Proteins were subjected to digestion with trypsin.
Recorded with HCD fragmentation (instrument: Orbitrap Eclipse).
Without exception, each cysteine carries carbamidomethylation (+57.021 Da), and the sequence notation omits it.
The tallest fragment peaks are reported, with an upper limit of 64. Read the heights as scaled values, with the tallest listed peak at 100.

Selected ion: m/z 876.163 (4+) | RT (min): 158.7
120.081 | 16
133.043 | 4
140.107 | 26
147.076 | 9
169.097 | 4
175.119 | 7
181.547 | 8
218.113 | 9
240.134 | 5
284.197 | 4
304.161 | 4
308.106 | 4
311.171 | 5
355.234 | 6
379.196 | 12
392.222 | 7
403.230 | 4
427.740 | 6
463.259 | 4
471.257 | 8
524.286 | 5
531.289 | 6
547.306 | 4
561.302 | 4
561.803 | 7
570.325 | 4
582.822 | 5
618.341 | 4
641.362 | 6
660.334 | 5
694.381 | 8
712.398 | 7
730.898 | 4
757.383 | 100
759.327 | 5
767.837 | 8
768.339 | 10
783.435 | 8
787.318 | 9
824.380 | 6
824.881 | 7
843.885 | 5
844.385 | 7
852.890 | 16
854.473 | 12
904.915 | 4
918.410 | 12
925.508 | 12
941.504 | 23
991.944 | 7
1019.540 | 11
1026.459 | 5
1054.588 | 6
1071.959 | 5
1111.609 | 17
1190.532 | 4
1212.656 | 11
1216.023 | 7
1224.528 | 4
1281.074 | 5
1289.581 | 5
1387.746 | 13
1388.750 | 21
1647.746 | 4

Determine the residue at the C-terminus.
Arginine, i.e. R.

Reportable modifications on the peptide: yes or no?
Yes, the peptide bears propionylation on K23.

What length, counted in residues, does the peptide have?
Its length is 29 residues.

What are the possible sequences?
EGSTHNWQHITDQIGMFCFTGLK[+56.0262]PEQVER
Conf.: 0.90
Lower-ranked matches: none

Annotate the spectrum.
y1 +R: 175.119
y2 +E: 304.161
y3 +V: 403.230
y4 +Q: 531.289
y5 +E: 660.334
y6 +P: 757.383
y6^2+: 379.196
y7 +K[+56.0262]: 941.504
y7^2+: 471.257
y8 +L: 1054.588
y9 +G: 1111.609
y10 +T: 1212.656
b10: 1190.532
b13^2+ +TDQ: 767.837
b14 +I: 1647.746
b14^2+: 824.380
b15^2+ +G: 852.890
b16^2+ +M: 918.410
b17^2+ +F: 991.944
b18^2+ +C: 1071.959
b21^2+ +FTG: 1224.528
b22^2+ +L: 1281.074
y9-H2O^2+: 547.306
b13-NH3^2+: 759.327
b15-H2O^2+: 843.885
b21-NH3^2+: 1216.023
internal FC: 308.106
internal GLK[+56.0262]: 355.234
imm. F: 120.081
imm. C(cam): 133.043
b13^2+ isotope: 768.339
b14^2+ isotope: 824.881
b15-H2O^2+ isotope: 844.385

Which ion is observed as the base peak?
For m/z 757.383, the assignment is y6: the last 6 residues (PEQVER), charge 1+.